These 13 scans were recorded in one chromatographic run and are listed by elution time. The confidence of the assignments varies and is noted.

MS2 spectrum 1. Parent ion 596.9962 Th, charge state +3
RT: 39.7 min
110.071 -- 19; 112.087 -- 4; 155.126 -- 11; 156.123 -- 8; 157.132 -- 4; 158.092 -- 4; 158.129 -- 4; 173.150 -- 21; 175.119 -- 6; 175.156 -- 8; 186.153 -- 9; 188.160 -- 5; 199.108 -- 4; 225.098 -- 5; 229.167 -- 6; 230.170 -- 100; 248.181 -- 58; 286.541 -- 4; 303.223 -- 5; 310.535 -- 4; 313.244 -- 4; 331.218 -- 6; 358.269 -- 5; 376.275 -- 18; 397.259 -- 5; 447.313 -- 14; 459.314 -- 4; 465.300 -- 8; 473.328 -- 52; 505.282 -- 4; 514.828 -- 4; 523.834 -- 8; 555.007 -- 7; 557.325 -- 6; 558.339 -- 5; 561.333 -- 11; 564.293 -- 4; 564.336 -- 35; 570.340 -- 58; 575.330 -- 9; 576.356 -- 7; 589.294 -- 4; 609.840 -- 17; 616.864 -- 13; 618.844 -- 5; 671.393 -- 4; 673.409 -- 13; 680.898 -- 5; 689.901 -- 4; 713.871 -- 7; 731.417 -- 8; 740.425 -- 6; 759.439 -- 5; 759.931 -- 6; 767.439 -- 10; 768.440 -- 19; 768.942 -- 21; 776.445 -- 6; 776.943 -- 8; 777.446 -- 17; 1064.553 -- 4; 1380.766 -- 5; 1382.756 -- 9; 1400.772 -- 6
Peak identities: y1 at 376.275; y2 at 473.328; b1 at 331.218; b3 at 505.282; b7^2 at 575.330; y4-H3PO4 at 671.393; y5-H3PO4^2 at 514.828; y9-H3PO4^2 at 680.898; b8-H3PO4^2 at 609.840; a1 at 303.223; prec-H3PO4^3 at 564.336; intact tag at 230.170
Likeliest peptide: [TMT6plex]-TSSTGK[TMT6plex]ES[Phospho]PK[TMT6plex]
Reliability: highly likely
PTMs: a TMT 6/10/11-plex tag on the N-terminus, a TMT 6/10/11-plex tag on K6, phosphorylation on S8 and a TMT 6/10/11-plex tag on K10

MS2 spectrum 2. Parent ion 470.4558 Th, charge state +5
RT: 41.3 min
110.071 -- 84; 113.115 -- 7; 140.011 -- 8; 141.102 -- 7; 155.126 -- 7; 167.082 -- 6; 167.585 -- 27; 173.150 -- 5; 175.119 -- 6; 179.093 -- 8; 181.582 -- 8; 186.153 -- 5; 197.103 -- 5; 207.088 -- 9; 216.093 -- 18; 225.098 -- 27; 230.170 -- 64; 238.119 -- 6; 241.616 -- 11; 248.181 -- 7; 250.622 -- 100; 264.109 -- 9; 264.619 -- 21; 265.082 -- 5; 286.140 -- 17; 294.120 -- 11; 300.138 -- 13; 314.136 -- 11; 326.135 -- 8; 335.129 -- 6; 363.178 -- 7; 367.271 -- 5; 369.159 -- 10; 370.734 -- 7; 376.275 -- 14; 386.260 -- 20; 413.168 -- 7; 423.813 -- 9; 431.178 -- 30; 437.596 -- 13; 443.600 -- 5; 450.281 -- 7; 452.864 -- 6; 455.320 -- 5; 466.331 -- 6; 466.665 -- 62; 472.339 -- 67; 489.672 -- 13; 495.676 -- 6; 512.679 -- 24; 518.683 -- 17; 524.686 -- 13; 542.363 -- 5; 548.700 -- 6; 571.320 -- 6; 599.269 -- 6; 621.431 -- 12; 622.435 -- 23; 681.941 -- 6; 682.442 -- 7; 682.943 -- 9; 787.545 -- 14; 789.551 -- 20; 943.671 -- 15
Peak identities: -
Likeliest peptide: unknown

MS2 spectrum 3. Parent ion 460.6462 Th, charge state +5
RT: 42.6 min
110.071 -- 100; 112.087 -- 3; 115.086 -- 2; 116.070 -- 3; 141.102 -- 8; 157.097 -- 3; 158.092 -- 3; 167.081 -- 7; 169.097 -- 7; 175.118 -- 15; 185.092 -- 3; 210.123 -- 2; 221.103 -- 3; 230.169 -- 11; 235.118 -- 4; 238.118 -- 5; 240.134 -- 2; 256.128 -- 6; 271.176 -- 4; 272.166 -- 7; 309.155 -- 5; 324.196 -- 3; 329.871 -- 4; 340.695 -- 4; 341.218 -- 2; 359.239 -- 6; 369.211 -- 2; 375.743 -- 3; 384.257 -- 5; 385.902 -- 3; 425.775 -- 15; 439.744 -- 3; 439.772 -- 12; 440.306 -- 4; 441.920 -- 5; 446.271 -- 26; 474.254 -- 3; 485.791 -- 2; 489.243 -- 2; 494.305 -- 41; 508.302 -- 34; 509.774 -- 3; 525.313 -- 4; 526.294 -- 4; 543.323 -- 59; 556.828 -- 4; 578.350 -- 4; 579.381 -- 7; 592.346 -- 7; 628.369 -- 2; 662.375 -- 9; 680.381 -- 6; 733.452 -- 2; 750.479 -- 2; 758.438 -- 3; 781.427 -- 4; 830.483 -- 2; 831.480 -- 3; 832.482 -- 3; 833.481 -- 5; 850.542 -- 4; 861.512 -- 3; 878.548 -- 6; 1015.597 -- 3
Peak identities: -
Likeliest peptide: no reliable match

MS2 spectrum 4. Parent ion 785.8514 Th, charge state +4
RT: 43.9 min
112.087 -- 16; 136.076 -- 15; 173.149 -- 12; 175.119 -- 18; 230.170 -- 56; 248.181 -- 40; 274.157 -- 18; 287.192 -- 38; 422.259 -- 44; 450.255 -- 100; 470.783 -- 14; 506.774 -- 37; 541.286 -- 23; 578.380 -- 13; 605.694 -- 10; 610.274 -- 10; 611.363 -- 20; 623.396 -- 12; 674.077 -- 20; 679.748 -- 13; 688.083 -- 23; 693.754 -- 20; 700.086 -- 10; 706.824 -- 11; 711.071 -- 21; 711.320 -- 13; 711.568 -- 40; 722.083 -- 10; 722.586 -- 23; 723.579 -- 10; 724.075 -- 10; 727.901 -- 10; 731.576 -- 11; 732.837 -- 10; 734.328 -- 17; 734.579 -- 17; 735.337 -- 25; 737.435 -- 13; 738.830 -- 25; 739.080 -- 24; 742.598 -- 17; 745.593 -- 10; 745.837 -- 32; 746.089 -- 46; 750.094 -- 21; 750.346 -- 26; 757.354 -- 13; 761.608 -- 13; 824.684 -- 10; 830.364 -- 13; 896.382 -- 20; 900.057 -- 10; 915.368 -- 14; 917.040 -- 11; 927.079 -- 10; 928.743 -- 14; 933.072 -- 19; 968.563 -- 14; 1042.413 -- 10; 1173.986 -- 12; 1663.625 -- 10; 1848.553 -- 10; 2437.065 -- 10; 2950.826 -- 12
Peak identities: -
Likeliest peptide: no confident match

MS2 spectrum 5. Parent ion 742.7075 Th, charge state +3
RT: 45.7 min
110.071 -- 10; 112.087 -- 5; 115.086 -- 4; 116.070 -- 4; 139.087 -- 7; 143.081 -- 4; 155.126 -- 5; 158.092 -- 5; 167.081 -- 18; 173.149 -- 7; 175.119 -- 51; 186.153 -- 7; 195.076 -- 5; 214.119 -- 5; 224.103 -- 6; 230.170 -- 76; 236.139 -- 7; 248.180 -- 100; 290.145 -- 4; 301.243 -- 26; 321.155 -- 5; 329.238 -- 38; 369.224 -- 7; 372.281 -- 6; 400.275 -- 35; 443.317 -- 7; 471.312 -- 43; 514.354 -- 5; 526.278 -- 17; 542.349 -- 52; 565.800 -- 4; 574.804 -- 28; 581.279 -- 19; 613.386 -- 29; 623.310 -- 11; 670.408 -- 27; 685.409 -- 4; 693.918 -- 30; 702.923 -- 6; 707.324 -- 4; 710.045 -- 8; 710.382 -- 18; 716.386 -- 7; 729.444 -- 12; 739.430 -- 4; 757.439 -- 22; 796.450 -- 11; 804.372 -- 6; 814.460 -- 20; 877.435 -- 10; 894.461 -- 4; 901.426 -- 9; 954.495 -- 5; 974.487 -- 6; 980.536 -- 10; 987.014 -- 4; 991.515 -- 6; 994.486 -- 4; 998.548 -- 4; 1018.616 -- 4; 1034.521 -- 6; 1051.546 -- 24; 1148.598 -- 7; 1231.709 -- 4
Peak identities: -
Likeliest peptide: unassigned

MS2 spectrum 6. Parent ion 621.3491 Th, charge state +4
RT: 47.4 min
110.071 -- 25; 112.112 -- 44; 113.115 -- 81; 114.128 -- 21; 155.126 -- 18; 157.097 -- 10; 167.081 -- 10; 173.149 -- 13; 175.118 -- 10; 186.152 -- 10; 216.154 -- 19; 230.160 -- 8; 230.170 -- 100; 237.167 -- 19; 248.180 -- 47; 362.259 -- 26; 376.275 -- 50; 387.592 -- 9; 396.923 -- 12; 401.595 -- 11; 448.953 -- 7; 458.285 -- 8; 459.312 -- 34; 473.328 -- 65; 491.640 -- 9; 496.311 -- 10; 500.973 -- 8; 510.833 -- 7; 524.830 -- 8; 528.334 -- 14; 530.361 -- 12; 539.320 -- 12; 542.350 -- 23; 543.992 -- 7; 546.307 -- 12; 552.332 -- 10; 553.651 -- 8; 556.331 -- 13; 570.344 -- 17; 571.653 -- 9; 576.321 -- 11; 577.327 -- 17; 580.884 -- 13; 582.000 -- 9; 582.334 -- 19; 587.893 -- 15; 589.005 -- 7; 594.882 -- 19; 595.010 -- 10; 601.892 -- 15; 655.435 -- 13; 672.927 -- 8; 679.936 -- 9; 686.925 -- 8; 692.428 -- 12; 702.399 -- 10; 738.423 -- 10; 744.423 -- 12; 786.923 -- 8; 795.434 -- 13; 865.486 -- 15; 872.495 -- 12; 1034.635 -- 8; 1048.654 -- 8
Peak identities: -
Likeliest peptide: none found

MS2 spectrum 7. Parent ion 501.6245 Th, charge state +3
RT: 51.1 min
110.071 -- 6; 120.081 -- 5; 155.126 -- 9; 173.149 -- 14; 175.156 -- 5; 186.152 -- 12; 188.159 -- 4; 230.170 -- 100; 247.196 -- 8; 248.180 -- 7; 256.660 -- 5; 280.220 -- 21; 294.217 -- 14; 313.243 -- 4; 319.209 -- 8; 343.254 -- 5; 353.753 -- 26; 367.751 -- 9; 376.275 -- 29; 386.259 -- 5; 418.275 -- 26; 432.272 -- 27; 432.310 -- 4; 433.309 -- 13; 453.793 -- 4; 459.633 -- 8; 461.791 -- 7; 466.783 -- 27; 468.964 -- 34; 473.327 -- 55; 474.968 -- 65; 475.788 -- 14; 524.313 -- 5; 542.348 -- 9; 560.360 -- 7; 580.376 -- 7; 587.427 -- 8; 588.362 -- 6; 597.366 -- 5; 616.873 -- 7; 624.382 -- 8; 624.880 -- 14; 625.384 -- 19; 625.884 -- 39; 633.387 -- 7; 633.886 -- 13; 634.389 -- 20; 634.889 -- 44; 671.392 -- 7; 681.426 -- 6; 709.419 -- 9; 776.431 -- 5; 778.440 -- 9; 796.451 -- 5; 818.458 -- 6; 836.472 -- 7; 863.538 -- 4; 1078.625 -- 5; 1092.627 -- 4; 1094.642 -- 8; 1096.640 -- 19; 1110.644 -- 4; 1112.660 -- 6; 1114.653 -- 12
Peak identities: -
Likeliest peptide: no peptide assigned

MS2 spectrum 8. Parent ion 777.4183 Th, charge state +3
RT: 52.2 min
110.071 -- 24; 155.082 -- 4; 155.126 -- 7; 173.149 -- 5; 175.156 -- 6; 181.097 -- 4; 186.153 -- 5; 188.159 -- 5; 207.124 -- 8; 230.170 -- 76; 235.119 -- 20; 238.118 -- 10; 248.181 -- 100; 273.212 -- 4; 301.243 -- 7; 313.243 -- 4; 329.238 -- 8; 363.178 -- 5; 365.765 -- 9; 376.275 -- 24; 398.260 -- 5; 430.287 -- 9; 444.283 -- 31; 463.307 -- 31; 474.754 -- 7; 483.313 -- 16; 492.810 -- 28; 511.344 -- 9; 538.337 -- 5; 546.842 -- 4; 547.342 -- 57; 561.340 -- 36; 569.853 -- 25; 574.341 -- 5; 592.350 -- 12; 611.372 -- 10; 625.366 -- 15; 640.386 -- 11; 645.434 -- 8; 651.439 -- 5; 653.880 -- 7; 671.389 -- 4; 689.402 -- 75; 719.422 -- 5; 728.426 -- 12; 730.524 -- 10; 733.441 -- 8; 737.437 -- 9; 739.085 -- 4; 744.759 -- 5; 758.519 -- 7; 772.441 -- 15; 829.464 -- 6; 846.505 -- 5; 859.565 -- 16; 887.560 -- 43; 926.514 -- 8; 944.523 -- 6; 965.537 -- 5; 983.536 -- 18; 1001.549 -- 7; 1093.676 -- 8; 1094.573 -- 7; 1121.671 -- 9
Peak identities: y1 at 376.275; y6 at 887.560; y6^2 at 444.283; y7^2 at 492.810; y9^2 at 569.853; y9-NH3 at 1121.671; y9-NH3^2 at 561.340; b9-H3PO4 at 1094.573; prec-H3PO4^3 at 744.759; intact tag at 230.170
Likeliest peptide: [TMT6plex]-GEEGS[Phospho]RGLPGPPGQRGIK[TMT6plex]
Reliability: about even

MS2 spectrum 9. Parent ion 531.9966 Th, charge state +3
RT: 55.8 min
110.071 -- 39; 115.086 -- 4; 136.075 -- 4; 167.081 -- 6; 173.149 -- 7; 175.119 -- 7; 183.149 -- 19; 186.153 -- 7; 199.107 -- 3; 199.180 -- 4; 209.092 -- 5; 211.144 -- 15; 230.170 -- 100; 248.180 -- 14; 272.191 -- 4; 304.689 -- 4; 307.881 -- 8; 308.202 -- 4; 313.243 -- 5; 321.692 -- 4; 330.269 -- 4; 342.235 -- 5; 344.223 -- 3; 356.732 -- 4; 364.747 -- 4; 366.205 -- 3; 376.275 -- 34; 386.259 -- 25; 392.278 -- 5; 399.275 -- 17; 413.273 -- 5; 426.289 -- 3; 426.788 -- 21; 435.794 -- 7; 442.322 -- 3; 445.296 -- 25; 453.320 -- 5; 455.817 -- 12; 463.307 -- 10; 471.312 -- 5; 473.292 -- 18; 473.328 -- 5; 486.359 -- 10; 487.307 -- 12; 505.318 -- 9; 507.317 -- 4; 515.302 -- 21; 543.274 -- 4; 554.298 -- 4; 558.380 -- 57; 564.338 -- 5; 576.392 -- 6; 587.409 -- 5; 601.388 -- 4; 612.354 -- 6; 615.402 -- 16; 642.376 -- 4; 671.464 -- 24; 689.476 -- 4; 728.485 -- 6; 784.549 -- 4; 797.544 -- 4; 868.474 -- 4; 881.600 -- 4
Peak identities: -
Likeliest peptide: no confident match

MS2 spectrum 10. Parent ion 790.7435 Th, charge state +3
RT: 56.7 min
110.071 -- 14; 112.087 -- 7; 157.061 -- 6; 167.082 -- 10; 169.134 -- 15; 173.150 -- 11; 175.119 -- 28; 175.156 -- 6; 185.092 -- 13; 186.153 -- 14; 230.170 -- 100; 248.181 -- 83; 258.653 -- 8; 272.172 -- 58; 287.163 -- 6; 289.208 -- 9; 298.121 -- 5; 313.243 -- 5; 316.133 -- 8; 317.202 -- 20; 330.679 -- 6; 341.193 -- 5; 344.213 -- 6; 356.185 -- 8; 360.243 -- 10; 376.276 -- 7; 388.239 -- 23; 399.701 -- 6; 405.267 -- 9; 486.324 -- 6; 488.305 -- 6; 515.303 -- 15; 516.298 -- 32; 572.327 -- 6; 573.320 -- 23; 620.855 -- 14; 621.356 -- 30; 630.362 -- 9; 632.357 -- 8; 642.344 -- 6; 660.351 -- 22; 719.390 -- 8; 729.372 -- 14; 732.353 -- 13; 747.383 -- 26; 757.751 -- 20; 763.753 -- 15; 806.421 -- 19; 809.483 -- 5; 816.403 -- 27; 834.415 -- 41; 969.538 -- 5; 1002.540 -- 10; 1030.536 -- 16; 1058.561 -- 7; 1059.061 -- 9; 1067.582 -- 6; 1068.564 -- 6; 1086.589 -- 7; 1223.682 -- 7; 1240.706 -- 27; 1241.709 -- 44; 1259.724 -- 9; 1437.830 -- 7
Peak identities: -
Likeliest peptide: no confident match

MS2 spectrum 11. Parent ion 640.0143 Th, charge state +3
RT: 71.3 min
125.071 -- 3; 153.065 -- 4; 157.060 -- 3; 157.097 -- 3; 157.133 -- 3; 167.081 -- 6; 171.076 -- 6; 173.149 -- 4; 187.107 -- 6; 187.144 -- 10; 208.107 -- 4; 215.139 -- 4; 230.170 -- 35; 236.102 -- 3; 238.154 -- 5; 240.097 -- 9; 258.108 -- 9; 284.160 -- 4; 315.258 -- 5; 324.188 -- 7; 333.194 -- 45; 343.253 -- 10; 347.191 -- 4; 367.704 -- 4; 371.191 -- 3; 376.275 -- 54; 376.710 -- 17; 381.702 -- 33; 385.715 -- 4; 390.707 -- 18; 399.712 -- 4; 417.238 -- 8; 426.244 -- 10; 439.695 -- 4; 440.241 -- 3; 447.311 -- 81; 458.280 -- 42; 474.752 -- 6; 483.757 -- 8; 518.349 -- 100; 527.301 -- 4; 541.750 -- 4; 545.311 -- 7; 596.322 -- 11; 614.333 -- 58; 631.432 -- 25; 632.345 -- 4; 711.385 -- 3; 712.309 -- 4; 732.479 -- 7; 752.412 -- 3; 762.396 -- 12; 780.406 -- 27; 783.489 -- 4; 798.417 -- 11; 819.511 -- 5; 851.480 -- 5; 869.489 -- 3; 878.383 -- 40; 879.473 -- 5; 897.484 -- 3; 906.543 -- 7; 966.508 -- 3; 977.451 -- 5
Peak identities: -
Likeliest peptide: unknown

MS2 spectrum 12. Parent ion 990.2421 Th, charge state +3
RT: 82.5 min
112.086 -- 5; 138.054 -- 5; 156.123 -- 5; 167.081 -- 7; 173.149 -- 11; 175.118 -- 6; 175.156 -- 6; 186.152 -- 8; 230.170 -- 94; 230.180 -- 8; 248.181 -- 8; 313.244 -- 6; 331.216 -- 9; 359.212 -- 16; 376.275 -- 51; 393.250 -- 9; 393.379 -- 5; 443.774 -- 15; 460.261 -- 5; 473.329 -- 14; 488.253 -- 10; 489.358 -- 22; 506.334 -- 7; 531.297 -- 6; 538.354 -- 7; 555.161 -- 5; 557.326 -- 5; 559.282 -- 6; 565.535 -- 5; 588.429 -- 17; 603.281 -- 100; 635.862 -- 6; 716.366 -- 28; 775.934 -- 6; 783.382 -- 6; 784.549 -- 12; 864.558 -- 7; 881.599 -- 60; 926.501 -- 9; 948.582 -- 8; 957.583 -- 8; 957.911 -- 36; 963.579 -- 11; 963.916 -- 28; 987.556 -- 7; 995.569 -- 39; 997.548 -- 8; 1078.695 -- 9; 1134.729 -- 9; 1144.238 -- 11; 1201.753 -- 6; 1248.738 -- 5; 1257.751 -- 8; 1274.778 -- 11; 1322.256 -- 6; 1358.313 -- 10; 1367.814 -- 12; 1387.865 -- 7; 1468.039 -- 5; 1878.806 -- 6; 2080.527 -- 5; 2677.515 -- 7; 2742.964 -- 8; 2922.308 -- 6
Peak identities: -
Likeliest peptide: none found

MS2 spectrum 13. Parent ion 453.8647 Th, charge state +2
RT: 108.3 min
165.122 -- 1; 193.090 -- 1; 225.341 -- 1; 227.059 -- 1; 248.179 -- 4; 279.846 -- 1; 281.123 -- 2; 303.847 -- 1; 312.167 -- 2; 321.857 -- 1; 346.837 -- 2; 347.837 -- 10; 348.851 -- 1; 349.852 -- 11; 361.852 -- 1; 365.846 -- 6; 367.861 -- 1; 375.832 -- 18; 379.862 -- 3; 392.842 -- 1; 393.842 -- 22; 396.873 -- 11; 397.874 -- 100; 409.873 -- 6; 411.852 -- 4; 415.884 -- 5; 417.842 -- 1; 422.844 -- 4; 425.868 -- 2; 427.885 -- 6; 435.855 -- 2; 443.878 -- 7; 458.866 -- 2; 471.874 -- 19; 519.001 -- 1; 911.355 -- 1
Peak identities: -
Likeliest peptide: not identified

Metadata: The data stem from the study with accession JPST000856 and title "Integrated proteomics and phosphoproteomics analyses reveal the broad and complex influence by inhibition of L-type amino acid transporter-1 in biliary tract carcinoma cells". Sampled organism(s): Homo sapiens. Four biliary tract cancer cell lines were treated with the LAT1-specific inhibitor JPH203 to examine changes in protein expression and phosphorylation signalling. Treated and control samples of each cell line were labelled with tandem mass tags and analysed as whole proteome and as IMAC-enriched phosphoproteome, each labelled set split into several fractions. Sample details: strain: HuCCT1; material: biliary tract cancer cells; extract: IMAC phosphopeptide enrichment. The peptides result from digestion with trypsin. Tandem mass spectra were obtained on Q Exactive.